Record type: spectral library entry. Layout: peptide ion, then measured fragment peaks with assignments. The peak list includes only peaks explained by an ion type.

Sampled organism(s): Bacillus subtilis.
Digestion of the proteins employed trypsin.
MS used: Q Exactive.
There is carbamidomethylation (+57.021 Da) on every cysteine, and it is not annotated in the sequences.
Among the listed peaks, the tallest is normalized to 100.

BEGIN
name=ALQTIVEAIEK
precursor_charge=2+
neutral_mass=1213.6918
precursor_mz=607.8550
| Peak m/z | Int. | assignment |
| :-: | :-: | :-: |
| 1030.57 | 22 | y9 |
| 902.52 | 68 | y8 |
| 801.46 | 46 | y7 |
| 688.38 | 90 | y6 |
| 589.32 | 41 | y5 |
| 506.79 | 53 | y9-H2O++ |
| 460.27 | 34 | y4 |
| 414.23 | 11 | b4 |
| 396.22 | 32 | b4-H2O |
| 313.19 | 11 | b3 |
| 300.16 | 19 | int(VEA) |
| 276.16 | 12 | y2 |
| 242.15 | 9 | int(LQ) |
| 185.13 | 47 | b2 |
| 157.13 | 100 | a2 |
| 147.11 | 29 | y1 |
| 129.10 | 66 | y1-H2O |
| 102.05 | 19 | imm. E |
| 101.07 | 64 | imm. Q |
END
Estimated probability: 0.99

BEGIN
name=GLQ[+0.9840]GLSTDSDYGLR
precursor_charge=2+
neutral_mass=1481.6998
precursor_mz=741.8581
| Peak m/z | Int. | assignment |
| :-: | :-: | :-: |
| 1183.54 | 37 | y11 |
| 1126.51 | 13 | y10 |
| 1013.43 | 100 | y9 |
| 926.41 | 32 | y8 |
| 825.36 | 22 | y7 |
| 710.34 | 22 | y6 |
| 508.29 | 24 | y4 |
| 357.17 | 16 | b4 |
| 300.16 | 26 | b3 |
| 175.12 | 16 | y1 |
| 171.11 | 65 | b2 |
| 143.12 | 72 | a2 |
| 136.07 | 10 | imm. Y |
END
Estimated probability: 0.99

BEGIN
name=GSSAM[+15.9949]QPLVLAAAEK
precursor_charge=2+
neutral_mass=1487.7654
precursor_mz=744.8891
| Peak m/z | Int. | assignment |
| :-: | :-: | :-: |
| 1039.60 | 17 | y10 |
| 1022.59 | 17 | y10-NH3 |
| 911.56 | 100 | y9 |
| 701.41 | 11 | y7 |
| 602.34 | 20 | y6 |
| 565.38 | 5 | int(PLVLAA) |
| 489.26 | 9 | y5 |
| 450.17 | 12 | b5 |
| 432.15 | 9 | b5-H2O |
| 418.23 | 10 | y4 |
| 347.19 | 9 | y3 |
| 303.13 | 4 | b4 |
| 285.12 | 12 | b4-H2O |
| 276.16 | 4 | y2 |
| 276.10 | 17 | int(M[+15.9949]Q) |
| 214.08 | 12 | b3-H2O |
| 147.11 | 14 | y1 |
| 130.09 | 5 | y1-NH3 |
| 129.10 | 16 | y1-H2O |
END
Estimated probability: 0.99